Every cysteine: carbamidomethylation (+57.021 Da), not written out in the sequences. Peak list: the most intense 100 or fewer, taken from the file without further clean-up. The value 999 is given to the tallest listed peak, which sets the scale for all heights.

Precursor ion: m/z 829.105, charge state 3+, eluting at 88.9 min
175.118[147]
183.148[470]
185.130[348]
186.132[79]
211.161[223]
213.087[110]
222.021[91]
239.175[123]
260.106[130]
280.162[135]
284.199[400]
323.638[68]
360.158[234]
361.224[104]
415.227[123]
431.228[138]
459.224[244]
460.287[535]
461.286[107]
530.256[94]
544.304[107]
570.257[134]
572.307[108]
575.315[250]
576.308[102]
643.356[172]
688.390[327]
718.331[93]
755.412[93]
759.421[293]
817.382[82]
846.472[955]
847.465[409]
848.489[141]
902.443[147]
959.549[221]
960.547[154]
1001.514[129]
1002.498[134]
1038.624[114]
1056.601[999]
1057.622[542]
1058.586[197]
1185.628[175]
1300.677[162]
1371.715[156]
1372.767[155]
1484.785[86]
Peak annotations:
  175.118 y1
  361.224 y3
  460.287 y4
  575.315 y5
  688.390 y6
  759.421 y7
  846.472 y8
  959.549 y9
  1056.601 y10
  1371.715 y13
  1484.785 y14
  185.130 b2
  284.199 b3
  902.443 b8
  1001.514 b9
  1185.628 b11
  1300.677 b12
  415.227 y8-NH3²⁺
  213.087 int PD
  260.106 int MQ
  360.158 int PDF
  459.224 int PDFV
  572.307 int PDFVI
  186.132 b2 iso1
  960.547 y9 iso1
Possible sequences: {"ALVMQPDFVIADEPISALDVSVR": "secure"}
Theoretical neutral mass: 2484.2934 Da
Share of listed intensity explained: 63%
Backbone bonds with an ion: 16 of 22
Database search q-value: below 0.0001
Neutral mass: 2484.293 Da
Order not fixed by the main ion series: A1-L2, M4-F8, S21-V22

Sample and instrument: The biological material was derived from Streptococcus pneumoniae TIGR4. Recorded for this sample: strain: TIGR4; material: purified 70S ribosome; genotype: wild type; extract: in-gel trypsin digest, three gel slices. The enzyme used for digestion was trypsin. Mass spectrometer: Q Exactive HF.